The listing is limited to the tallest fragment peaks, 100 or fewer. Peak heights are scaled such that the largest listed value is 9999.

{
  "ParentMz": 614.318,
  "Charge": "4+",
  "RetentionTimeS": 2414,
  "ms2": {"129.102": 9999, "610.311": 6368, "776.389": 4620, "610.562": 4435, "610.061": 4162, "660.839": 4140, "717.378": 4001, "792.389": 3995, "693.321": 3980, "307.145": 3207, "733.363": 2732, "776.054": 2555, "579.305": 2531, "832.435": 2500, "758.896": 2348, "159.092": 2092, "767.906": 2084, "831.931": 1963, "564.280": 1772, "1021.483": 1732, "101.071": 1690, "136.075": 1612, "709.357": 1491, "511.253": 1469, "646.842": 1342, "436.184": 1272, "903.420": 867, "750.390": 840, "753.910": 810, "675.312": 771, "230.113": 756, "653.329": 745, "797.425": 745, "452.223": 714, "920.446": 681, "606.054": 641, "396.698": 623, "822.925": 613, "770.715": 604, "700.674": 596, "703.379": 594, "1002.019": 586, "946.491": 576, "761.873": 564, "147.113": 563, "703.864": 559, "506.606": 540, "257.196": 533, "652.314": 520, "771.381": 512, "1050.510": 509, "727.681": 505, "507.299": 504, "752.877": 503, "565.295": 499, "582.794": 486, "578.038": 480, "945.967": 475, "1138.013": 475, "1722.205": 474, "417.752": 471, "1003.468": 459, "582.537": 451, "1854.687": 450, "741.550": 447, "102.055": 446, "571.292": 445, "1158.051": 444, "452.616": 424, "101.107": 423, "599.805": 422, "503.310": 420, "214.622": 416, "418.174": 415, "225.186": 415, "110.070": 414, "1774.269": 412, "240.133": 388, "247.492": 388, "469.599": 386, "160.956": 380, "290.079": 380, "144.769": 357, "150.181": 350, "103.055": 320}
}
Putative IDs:
- KKVENTRWDYLTQVEKEC[+57.0215]K (confidence 99%)
PTMs: carbamidomethylation on C18 | Chemical formula: C107H172N30O34S | Explained intensity: 77% | Protein's organism: Homo sapiens | Neutral mass: 2453.243 Da | Stretches of unproven order: V3-D9
Ions assigned:
147.113,y(1)
307.145,y(2)
436.184,y(3)
564.280,y(4)
693.321,y(5)
792.389,y(6)
396.698,y(6)++
920.446,y(7)
1021.483,y(8)
511.253,y(8)++
733.363,y(17)+++
776.054,y(18)+++
257.196,b(2)
129.102,b(2)++
579.305,b(9)++
660.839,b(10)++
717.378,b(11)++
767.906,b(12)++
831.931,b(13)++
418.174,y(3)-H2O
675.312,y(5)-H2O
903.420,y(7)-NH3
652.314,b(10)-NH3++
758.896,b(12)-H2O++
822.925,b(13)-H2O++
101.107,a(1)
610.061,precursor-NH3++++
230.113,internal TQ
290.079,internal EC[+57.0215]
101.071,imm(Q)
102.055,imm(E)
136.075,imm(Y)
159.092,imm(W)
610.311,precursor-NH3++++ iso1
610.562,precursor-NH3++++ iso2
776.389,y(18)+++ iso1
832.435,b(13)++ iso1

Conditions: The origin of the sample is Homo sapiens. Recorded for this sample: extract: whole proteome; method: triplex SILAC (light/medium/heavy), basic reversed-phase fractionation, Q Exactive; silac mix: light lenalidomide 1 uM, medium lenalidomide 10 uM, heavy DMSO; fraction: 04. The digestion used trypsin. Fragmentation | HCD.